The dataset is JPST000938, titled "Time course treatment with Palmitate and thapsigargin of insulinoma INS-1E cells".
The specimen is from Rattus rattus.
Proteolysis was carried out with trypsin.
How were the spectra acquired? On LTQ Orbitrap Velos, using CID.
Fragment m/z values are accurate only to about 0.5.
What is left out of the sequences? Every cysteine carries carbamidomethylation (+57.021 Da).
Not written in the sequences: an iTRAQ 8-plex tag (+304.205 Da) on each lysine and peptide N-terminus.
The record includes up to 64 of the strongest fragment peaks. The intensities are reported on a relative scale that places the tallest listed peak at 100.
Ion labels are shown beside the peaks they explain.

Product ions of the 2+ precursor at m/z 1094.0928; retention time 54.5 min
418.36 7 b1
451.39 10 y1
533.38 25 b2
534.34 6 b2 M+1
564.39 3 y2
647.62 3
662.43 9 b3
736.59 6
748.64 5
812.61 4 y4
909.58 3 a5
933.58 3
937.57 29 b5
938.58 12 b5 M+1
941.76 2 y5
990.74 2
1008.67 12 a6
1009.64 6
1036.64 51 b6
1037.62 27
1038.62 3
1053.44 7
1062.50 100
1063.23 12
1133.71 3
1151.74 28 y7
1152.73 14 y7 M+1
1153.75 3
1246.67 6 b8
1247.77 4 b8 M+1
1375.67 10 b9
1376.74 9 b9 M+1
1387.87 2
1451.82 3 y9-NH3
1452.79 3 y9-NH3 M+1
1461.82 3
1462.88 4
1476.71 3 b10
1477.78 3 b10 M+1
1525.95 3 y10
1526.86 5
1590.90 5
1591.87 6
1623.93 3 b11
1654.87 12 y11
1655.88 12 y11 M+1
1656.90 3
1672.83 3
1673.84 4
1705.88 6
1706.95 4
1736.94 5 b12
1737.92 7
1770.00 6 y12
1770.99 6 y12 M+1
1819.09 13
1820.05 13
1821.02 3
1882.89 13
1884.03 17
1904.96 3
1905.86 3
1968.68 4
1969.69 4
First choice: LDEGW(diox)VPLETM(ox)IK, 90%
PTMs: dioxidation on W5 and oxidation on M11 | Calculated mass: 2186.1754 Da | Precursor error: -2.0 ppm | Matched intensity: 50% | Bonds covered: 10 of 12 | Protein match: Lupus La protein homolog (Ssb, P38656) | Protein positions: 42-54